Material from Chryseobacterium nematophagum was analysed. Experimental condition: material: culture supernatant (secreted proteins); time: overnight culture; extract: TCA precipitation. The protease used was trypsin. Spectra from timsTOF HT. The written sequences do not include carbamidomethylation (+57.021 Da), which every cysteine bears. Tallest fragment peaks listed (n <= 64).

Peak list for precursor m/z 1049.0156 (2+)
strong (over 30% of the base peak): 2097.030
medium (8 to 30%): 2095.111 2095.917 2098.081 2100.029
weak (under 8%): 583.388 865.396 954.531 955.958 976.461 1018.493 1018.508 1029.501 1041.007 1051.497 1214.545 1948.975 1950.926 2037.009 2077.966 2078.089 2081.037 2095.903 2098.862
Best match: IKDLLGDQAYDENGLYNR [0.60]
Measured neutral mass: 2096.017 Da
Peaks accounted for: 583.388 b5+ | 954.531 b9+ | 1214.545 y10+ | 2097.030 precursor+